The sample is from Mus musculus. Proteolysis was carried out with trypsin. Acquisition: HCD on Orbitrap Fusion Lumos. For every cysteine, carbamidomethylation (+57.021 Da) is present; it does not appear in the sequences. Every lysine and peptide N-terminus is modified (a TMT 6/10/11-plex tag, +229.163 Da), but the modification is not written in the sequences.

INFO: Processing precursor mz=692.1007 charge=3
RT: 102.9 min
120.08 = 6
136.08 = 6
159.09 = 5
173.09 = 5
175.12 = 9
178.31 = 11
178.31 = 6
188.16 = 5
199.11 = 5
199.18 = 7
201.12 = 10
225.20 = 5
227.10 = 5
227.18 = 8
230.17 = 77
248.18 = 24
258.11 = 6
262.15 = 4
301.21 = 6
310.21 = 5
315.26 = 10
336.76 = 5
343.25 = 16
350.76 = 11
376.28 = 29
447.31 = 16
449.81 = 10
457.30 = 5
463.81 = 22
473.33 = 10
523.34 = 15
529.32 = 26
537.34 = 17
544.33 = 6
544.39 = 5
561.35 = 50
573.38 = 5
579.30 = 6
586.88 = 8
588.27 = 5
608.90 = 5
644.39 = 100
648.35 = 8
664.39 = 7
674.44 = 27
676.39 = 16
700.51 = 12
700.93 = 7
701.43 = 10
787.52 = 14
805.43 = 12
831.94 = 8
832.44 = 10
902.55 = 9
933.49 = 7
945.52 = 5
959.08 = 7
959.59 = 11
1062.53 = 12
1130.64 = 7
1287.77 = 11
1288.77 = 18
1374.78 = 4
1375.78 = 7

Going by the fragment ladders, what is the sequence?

The precursor m/z of 692.1007 at charge 3+ translates to a neutral mass of 2073.280 Da.

Stepping through the y ions from the C-terminus, beginning from water plus a proton (19.018):
y1 376.28: +357.26 = K(+229.16)
y2 447.31: +71.03 = A
y3 561.35: +114.04 = N
y4 674.44: +113.09 = L/I
y5 787.52: +113.08 = L/I
y6 902.55: +115.03 = D
y(n) 1374.78: +472.23 = an unresolved gap
From the final y ion to the whole peptide (MH+): 699.51 = a gap (could be K(+229.16) + L/I, after taking off the terminal +229.16, in either order)

The b series goes from the N-terminus, and its starting value is a proton (1.007):
b1 343.25: +342.24 = L/I with the terminal +229.16
b2 700.51: +357.26 = K(+229.16)
b(n) 1287.77: +587.26 = an unresolved gap

Together the steps give LK(472.23 Da)DLLNAK, with each open stretch written as its mass. L is written for L/I.

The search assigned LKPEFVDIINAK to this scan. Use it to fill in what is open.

472.23 Da is PEFV, whose residues add up to 472.232.
Calculated mass 2073.281 Da; observed 2073.280 Da.

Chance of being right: 99%
Annotation: 120.08 [imm F], 199.11 [PE-CO internal], 199.18 [II-CO internal], 227.10 [PE internal], 227.18 [II internal], 230.17 [intact tag], 315.26 [a1], 343.25 [b1], 350.76 [b2++], 376.28 [y1], 447.31 [y2], 463.81 [b4++], 537.34 [b5++], 544.33 [y3-NH3], 561.35 [y3], 586.88 [b6++], 588.27 [PEFVD internal], 644.39 [b7++], 674.44 [y4], 700.51 [b2], 700.93 [b8++], 701.43 [b8++ isotope], 787.52 [y5], 902.55 [y6], 1287.77 [b7], 1288.77 [b7 isotope], 1374.78 [y10], 1375.78 [y10 isotope]